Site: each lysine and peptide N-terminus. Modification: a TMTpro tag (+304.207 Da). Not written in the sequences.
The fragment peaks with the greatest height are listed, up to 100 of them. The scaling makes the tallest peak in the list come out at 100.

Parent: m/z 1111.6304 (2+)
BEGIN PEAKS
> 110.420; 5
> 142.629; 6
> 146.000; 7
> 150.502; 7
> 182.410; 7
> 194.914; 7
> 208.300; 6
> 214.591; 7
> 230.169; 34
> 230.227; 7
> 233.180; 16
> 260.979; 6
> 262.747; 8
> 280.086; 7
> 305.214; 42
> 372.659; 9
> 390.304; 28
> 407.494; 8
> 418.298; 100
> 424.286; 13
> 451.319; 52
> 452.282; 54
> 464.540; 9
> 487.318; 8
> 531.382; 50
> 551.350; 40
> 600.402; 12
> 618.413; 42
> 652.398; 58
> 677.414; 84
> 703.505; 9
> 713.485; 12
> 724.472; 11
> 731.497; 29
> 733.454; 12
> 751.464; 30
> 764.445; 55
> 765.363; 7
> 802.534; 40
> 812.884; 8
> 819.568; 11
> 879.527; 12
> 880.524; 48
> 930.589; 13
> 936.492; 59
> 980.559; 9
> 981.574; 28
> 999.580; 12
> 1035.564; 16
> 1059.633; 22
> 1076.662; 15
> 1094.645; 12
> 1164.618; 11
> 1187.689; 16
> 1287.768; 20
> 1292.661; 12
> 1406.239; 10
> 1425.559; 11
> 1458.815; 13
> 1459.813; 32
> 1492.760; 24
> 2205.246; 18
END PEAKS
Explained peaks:
ion	m/z
y1 +K	451.319
y3 +PE	677.414
y4 +S	764.445
y6 +GN[+0.9840]	936.492
y7 +V	1035.564
y9 +EQ	1292.661
b1 +I	418.298
b2 +L	531.382
b3 +S	618.413
b4 +L	731.497
b5 +A	802.534
b6 +Q	930.589
b7 +E	1059.633
b8 +Q	1187.689
b11 +VGN[+0.9840]	1458.815
b3-18	600.402
b4-18	713.485
a1	390.304
a4	703.505
tag ion	305.214
Proposed sequence: ILSLAQEQVGN[+0.9840]SPEK
ID confidence: 0.98
Error: +0.5 ppm
Bonds covered: 12 of 14

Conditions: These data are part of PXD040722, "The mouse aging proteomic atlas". The analysed material came from Mus musculus. Sample details: strain: C57BL/6J; genotype: wild type; mixed in run: ages 6, 15, 24 and 30 months. Digested with trypsin. The experiment used Orbitrap Fusion Lumos as its mass spectrometer.